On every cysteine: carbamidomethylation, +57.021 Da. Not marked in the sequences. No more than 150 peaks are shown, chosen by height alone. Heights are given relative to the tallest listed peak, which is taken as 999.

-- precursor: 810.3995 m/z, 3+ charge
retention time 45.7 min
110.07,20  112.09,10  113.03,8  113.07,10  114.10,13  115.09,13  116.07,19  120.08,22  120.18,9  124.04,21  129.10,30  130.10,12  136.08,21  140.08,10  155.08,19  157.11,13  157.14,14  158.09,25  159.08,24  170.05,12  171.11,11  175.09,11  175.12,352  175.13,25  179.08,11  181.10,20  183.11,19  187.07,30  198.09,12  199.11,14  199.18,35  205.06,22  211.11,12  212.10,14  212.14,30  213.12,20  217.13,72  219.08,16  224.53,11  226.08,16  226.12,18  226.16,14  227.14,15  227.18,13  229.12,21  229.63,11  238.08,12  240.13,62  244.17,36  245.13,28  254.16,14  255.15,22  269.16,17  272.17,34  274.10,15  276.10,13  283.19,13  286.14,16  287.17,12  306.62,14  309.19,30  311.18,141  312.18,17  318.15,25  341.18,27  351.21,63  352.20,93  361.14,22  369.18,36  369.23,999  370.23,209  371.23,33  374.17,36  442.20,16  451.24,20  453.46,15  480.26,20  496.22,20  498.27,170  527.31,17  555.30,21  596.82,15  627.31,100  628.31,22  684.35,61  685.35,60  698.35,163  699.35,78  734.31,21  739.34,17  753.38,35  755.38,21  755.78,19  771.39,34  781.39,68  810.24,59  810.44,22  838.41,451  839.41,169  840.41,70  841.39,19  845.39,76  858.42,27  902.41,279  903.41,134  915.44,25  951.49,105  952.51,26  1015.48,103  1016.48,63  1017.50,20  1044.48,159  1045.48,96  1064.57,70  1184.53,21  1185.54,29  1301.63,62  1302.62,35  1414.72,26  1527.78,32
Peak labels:
175.12,y1
272.17,y2
369.23,y3
498.27,y4
627.31,y5
698.35,y6
845.39,y7
902.41,y8
1015.48,y9
155.08,b2
311.18,b3
555.30,b5
684.35,b6
771.39,b7
858.42,b8
915.44,b9
1044.48,b10
1301.63,b13
1414.72,b14
1527.78,b15
157.11,y1-H2O
158.09,y1-NH3
255.15,y2-NH3
351.21,y3-H2O
352.20,y3-NH3
480.26,y4-H2O
781.39,y7-CH4SO
838.41,y8-CH4SO
951.49,y9-CH4SO
1064.57,y10-CH4SO
753.38,b7-H2O
841.39,b8-NH3
755.38,b15-H2O++
283.19,a3
527.31,a5
1016.48,a10
159.08,SA internal
171.11,LG internal
187.07,GE internal
199.18,LL-CO internal
205.06,GM[+15.9949] internal
211.11,EV-H2O internal
217.13,PF-CO internal
219.08,M[+15.9949]A internal
227.18,LL internal
229.12,EV internal
245.13,PF internal
274.10,SGE internal
276.10,GM[+15.9949]A internal
286.14,GEV internal
318.15,LGM[+15.9949] internal
361.14,ESSG internal
371.23,VSAL internal
374.17,PFE internal
112.09,R-NH3 immonium
120.08,F immonium
312.18,b3 13C
370.23,y3 13C
628.31,y5 13C
839.41,y8-CH4SO 13C
840.41,y8-CH4SO 13C2
903.41,y8 13C
1045.48,b10 13C
1302.62,b13 13C
Candidate peptides:
  PGRPFESSGEVSALLGM[+15.9949]AEEPPR, 0.99
Formula: C104H165N29O36S | Intensity explained: 81% | Backbone bonds with an ion: 18 of 22 | Organism: Homo sapiens

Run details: The specimen is from Homo sapiens. Tandem mass spectra were obtained by HCD.